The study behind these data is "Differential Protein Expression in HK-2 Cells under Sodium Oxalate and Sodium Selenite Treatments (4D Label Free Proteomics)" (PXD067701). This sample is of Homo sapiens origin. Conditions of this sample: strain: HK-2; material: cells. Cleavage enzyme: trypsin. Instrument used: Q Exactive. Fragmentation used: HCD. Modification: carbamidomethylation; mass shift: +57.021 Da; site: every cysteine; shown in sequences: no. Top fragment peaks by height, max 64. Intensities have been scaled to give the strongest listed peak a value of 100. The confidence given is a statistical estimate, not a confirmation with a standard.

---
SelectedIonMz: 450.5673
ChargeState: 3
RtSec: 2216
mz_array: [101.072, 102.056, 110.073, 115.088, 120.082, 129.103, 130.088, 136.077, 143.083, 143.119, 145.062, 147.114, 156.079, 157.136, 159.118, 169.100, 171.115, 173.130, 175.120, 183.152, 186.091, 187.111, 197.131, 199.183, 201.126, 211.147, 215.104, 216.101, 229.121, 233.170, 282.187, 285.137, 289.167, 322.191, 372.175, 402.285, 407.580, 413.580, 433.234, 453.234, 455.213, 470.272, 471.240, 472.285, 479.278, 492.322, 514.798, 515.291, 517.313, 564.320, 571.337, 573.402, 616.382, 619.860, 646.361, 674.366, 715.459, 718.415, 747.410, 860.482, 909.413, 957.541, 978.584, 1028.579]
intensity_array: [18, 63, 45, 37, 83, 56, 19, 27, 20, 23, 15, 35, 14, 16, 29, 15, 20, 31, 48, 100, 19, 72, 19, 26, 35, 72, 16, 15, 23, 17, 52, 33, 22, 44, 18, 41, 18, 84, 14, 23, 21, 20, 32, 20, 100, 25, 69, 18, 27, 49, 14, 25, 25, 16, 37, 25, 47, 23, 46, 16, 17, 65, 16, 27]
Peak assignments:
175.120: y1+
646.361: y5+
747.410: y6+
229.121: b2+
201.126: a2+
101.072: immonium Q
102.056: immonium E
Best candidate: LDWSTTQETLR - uncertain, 55%; HFSVEGQLEFR selected as M+1 - outside chance, 20%
More than one sequence is compatible with the scan.